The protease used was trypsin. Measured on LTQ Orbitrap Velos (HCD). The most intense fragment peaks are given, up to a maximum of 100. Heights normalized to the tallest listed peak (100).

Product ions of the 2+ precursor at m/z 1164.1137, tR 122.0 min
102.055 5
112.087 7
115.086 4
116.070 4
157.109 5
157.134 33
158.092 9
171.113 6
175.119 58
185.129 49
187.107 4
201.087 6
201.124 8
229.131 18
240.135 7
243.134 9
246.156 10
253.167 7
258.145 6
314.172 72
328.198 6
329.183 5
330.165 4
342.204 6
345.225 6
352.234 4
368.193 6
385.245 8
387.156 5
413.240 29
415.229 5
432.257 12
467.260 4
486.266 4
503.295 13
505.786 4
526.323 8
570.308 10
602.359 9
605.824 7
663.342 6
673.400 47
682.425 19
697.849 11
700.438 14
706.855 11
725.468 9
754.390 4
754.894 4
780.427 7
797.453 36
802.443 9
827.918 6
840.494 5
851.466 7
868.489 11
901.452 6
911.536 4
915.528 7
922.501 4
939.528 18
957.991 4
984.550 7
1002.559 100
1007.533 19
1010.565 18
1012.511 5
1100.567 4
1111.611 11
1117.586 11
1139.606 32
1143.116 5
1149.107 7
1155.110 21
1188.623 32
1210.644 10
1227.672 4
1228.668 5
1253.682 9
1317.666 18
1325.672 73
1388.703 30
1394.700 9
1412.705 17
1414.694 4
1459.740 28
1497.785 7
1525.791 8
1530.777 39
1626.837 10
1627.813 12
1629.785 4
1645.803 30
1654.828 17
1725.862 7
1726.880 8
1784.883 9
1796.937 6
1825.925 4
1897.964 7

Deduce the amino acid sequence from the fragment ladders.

A precursor at m/z 1164.1137 with charge 2+ means a neutral mass of 2326.213 Da.

Take water plus a proton (19.018) as the start and read the y series from the C-terminus:
y1 175.119: +156.101 = R
y2 246.156: +71.037 = A
y3 345.225: +99.069 = V
y4 432.257: +87.032 = S
y5 503.295: +71.038 = A
y6 602.359: +99.064 = V
y7 673.400: +71.041 = A
y8 802.443: +129.043 = E
y9 915.528: +113.085 = L/I
y10 1002.559: +87.031 = S
y11 1117.586: +115.027 = D
y12 1188.623: +71.037 = A
y13 1317.666: +129.043 = E
y14 1388.703: +71.037 = A
y15 1459.740: +71.037 = A
y16 1530.777: +71.037 = A
y17 1645.803: +115.026 = D
Subtract the last y ion from the whole peptide (MH+): 681.42 = an unread stretch

b series (read from the N-terminus; start 1.007, a proton):
b2 185.129: +184.122 = a gap, perhaps A + L/I
b3 314.172: +129.043 = E
b4 413.240: +99.068 = V
b5 526.323: +113.083 = L/I
b6 682.425: +156.102 = R
b7 797.453: +115.028 = D
b8 868.489: +71.036 = A
b9 939.528: +71.039 = A
b10 1010.565: +71.037 = A
b11 1139.606: +129.041 = E
b12 1210.644: +71.038 = A
b13 1325.672: +115.028 = D
b14 1412.705: +87.033 = S
b15 1525.791: +113.086 = L/I
b16 1654.828: +129.037 = E
b17 1725.862: +71.034 = A

Sequence with mass gaps: <gap 184.122>EVLRDAAAEADSLEAVASVAR. Any L could be I.

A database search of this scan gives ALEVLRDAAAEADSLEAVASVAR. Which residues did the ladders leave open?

Gap 184.122 -> AL (184.121)
Total: 2326.213 Da calculated, 2326.213 Da from the precursor.

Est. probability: 99%
Assignments:
- y1, 175.119
- y2, 246.156
- y3, 345.225
- y4, 432.257
- y5, 503.295
- y6, 602.359
- y7, 673.400
- y8, 802.443
- y9, 915.528
- y10, 1002.559
- y11, 1117.586
- y12, 1188.623
- y13, 1317.666
- y14, 1388.703
- y15, 1459.740
- y16, 1530.777
- y17, 1645.803
- y18 2+, 901.452
- y19 2+, 957.991
- y20 2+, 1007.533
- b2, 185.129
- b3, 314.172
- b4, 413.240
- b5, 526.323
- b6, 682.425
- b7, 797.453
- b8, 868.489
- b9, 939.528
- b10, 1010.565
- b11, 1139.606
- b11 2+, 570.308
- b12, 1210.644
- b12 2+, 605.824
- b13, 1325.672
- b13 2+, 663.342
- b14, 1412.705
- b14 2+, 706.855
- b15, 1525.791
- b16, 1654.828
- b16 2+, 827.918
- b17, 1725.862
- y1-H2O, 157.109
- y1-NH3, 158.092
- y2-NH3, 229.131
- y3-NH3, 328.198
- y4-NH3, 415.229
- y5-NH3, 486.266
- y10-H2O, 984.550
- y11-NH3, 1100.567
- y18-NH3, 1784.883
- y19-NH3, 1897.964
- b7-NH3, 780.427
- b8-NH3, 851.466
- b9-NH3, 922.501
- b14-H2O, 1394.700
- b14-H2O 2+, 697.849
- b15-H2O 2+, 754.390
- a2, 157.134
- a4, 385.245
- a8, 840.494
- a9, 911.536
- a11, 1111.611
- a15, 1497.785
- a16, 1626.837
- precursor-H2O 2+, 1155.110
- int. AV, 171.113
- int. SV, 187.107
- int. AE, 201.087
- int. SL, 201.124
- int. VAS-H2O, 240.135
- int. LE, 243.134
- int. VAS, 258.145
- int. AVAS, 329.183
- int. SLE, 330.165
- int. LEV, 342.204
- E immonium, 102.055
- R-NH3 immonium, 112.087
- b15-H2O 2+ isotope, 754.894